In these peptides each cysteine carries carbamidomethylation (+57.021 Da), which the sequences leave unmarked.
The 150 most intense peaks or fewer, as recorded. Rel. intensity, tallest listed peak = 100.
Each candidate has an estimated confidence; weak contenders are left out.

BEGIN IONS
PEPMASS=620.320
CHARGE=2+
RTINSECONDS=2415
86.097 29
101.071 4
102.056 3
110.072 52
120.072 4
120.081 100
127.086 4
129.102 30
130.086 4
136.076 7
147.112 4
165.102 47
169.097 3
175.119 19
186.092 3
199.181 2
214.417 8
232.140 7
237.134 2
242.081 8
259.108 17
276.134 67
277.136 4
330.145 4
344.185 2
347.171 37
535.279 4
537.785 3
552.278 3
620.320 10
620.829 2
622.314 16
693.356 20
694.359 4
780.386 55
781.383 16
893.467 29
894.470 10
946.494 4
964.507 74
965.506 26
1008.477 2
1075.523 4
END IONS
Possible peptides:
1. FQALSASSSSVR	0.99
Chemical formula: C52H86N16O19
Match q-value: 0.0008
Stretches of unproven order: F1-Q2, S8-V11
Peak assignments: y1 (175.119); y5 (535.279); y6 (622.314); y7 (693.356); y8 (780.386); y9 (893.467); y10 (964.507); b2 (276.134); b3 (347.171); y10-H2O (946.494); y11-H2O^2+ (537.785); b2-NH3 (259.108); b3-NH3 (330.145); precursor^2+ (620.320); Imm-L/I (86.097); Imm-Q (101.071); Imm-F (120.081); b2 isotope (277.136); y7 isotope (694.359); y8 isotope (781.383); y9 isotope (894.470); y10 isotope (965.506)

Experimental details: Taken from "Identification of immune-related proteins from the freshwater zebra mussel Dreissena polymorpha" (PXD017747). Biological source: Dreissena polymorpha. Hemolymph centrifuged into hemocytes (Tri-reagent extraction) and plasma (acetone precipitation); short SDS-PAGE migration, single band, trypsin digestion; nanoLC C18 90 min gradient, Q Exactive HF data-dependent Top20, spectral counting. enzyme=trypsin. The spectra were recorded on Q Exactive HF.